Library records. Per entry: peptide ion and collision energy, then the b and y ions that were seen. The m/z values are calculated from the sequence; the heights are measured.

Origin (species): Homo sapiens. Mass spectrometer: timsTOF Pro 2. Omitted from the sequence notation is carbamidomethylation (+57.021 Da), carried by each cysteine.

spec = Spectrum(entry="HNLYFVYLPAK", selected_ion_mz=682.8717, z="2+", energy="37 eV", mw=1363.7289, msms=[(252.109,50,"b2"),(315.203,79,"y3"),(365.193,16,"b3"),(428.287,21,"y4"),(528.257,26,"b4"),(591.350,27,"y5"),(675.325,55,"b5"),(690.419,22,"y6"),(774.393,78,"b6"),(837.487,49,"y7"),(937.457,58,"b7"),(1000.550,36,"y8"),(1050.541,100,"b8"),(1113.634,19,"y9"),(1147.594,14,"b9"),(1218.631,14,"b10"),(1227.677,13,"y10")])

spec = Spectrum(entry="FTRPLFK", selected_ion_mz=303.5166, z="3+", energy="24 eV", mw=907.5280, msms=[(294.181,89,"y2"),(381.237,85,"y6++"),(405.224,51,"b3"),(407.265,83,"y3"),(504.318,65,"y4"),(615.361,100,"b5")])

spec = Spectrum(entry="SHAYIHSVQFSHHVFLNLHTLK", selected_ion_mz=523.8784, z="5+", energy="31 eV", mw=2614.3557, msms=[(296.135,58,"b3"),(355.174,89,"b6++"),(361.245,73,"y3"),(363.219,72,"y6++"),(398.690,45,"b7++"),(459.199,59,"b4"),(498.303,41,"y4"),(512.254,55,"b9++"),(572.283,51,"b5"),(585.788,64,"b10++"),(611.388,5,"y5"),(629.304,75,"b11++"),(679.888,49,"y11++"),(697.834,58,"b12++"),(709.342,14,"b6"),(725.430,23,"y6"),(766.363,26,"b13++"),(796.374,12,"b7"),(838.515,91,"y7"),(889.432,100,"b15++"),(910.502,33,"y15++"),(985.583,30,"y8"),(1084.651,38,"y9"),(1170.569,51,"b10"),(1221.710,35,"y10"),(1257.601,65,"b11")])

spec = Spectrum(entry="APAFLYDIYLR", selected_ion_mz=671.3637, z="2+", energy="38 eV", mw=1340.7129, msms=[(240.134,13,"b3"),(288.203,9,"y2"),(387.203,27,"b4"),(451.266,35,"y3"),(500.287,8,"b5"),(564.350,55,"y4"),(663.350,8,"b6"),(679.377,64,"y5"),(778.377,11,"b7"),(842.441,100,"y6"),(955.525,73,"y7"),(1102.593,89,"y8"),(1167.609,9,"b10"),(1173.630,17,"y9"),(1270.683,7,"y10")])

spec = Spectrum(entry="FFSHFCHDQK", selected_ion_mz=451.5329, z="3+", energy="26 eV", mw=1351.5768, msms=[(295.144,92,"b2"),(390.198,100,"y3"),(486.211,71,"y7++"),(519.235,87,"b4"),(527.257,43,"y4"),(529.727,96,"y8++"),(539.714,62,"b8++"),(603.261,78,"y9++"),(666.303,62,"b5"),(687.288,65,"y5"),(826.334,35,"b6"),(834.356,34,"y6"),(971.415,35,"y7")])

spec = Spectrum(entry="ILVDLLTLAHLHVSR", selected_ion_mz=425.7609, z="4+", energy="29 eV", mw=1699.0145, msms=[(326.244,61,"b3"),(361.219,56,"y3"),(374.714,68,"y6++"),(410.233,7,"y7++"),(466.775,76,"y8++"),(498.278,60,"y4"),(517.299,94,"y9++"),(554.355,26,"b5"),(611.362,100,"y5"),(748.421,97,"y6"),(819.458,66,"y7"),(932.542,31,"y8"),(1033.590,44,"y9"),(1146.674,38,"y10")])

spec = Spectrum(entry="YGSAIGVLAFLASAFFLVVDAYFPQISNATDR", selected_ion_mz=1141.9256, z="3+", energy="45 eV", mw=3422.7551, msms=[(761.419,92,"b8"),(1001.501,36,"y9"),(1148.569,100,"y10"),(1163.646,56,"b12"),(1382.670,66,"y12")])

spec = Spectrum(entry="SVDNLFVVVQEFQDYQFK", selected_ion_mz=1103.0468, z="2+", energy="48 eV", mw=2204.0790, msms=[(416.178,56,"b4"),(422.240,68,"y3"),(529.262,47,"b5"),(585.303,72,"y4"),(676.330,85,"b6"),(700.330,9,"y5"),(775.398,41,"b7"),(828.389,62,"y6"),(874.467,75,"b8"),(973.535,38,"b9"),(975.457,100,"y7"),(1104.500,66,"y8"),(1230.636,59,"b11"),(1232.558,79,"y9"),(1331.627,45,"y10"),(1430.695,36,"y11"),(1676.832,54,"y13")])

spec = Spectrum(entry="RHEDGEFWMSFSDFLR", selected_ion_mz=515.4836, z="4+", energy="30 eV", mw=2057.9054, msms=[(362.654,28,"b6++"),(435.271,40,"y3"),(436.188,53,"b7++"),(529.228,50,"b8++"),(538.237,24,"b4"),(550.298,27,"y4"),(595.258,44,"b5"),(637.330,80,"y5"),(638.264,45,"b10++"),(711.798,35,"b11++"),(724.301,100,"b6"),(784.399,17,"y6"),(871.369,55,"b7"),(871.431,25,"y7"),(883.380,32,"y14++"),(1002.471,46,"y8"),(1057.449,16,"b8"),(1188.489,31,"b9")])

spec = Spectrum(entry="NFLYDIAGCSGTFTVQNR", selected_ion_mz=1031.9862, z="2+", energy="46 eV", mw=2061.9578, msms=[(262.119,26,"b2"),(375.203,38,"b3"),(417.220,52,"y3"),(516.289,36,"y4"),(538.266,22,"b4"),(617.337,72,"y5"),(653.293,100,"b5"),(764.405,45,"y6"),(766.377,79,"b6"),(837.414,43,"b7"),(865.453,27,"y7"),(894.436,45,"b8"),(922.474,43,"y8"),(1009.506,46,"y9"),(1054.466,29,"b9"),(1141.498,26,"b10"),(1169.537,26,"y10"),(1226.558,64,"y11"),(1297.595,58,"y12"),(1299.567,30,"b12"),(1410.679,37,"y13"),(1446.636,26,"b13"),(1525.706,48,"y14"),(1688.770,16,"y15")])

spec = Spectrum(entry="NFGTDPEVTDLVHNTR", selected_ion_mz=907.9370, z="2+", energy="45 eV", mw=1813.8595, msms=[(420.188,97,"b4"),(626.337,100,"y5"),(632.267,91,"b6"),(854.448,9,"y7"),(860.378,8,"b8"),(955.496,62,"y8"),(1054.564,38,"y9"),(1280.659,87,"y11")])

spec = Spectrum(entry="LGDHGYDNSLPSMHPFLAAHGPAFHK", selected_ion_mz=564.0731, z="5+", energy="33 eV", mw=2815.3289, msms=[(480.196,86,"b9++"),(502.277,67,"y4"),(599.330,55,"y5"),(643.283,21,"b6"),(646.849,100,"y12++"),(656.352,38,"y6"),(758.310,62,"b7"),(780.898,64,"y14++"),(793.410,42,"y7"),(824.414,26,"y15++"),(864.448,49,"y8"),(872.353,62,"b8"),(872.941,28,"y16++"),(929.483,91,"y17++"),(935.485,59,"y9"),(959.385,53,"b9"),(1292.690,44,"y12")])

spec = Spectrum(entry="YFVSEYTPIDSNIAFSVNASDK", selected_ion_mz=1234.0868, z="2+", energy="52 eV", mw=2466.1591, msms=[(311.139,47,"b2"),(349.172,80,"y3"),(410.207,53,"b3"),(420.209,31,"y4"),(497.239,48,"b4"),(534.252,81,"y5"),(626.282,64,"b5"),(633.320,81,"y6"),(720.352,100,"y7"),(789.345,56,"b6"),(867.421,43,"y8"),(890.393,97,"b7"),(938.458,33,"y9"),(1100.530,43,"b9"),(1165.585,50,"y11"),(1215.557,39,"b10"),(1302.589,8,"b11"),(1529.716,47,"b13"),(1577.781,27,"y15")])

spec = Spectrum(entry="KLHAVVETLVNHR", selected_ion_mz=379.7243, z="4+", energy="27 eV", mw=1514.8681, msms=[(275.179,10,"b5++"),(312.178,26,"y2"),(324.713,29,"b6++"),(370.214,27,"y6++"),(379.245,26,"b3"),(389.235,28,"b7++"),(426.221,35,"y3"),(434.735,26,"y7++"),(439.758,48,"b8++"),(450.282,25,"b4"),(525.289,100,"y4"),(549.351,26,"b5"),(638.373,46,"y5"),(648.419,18,"b6"),(694.394,13,"y12++"),(739.421,29,"y6"),(777.462,38,"b7"),(868.464,23,"y7"),(878.509,15,"b8"),(967.532,5,"y8")])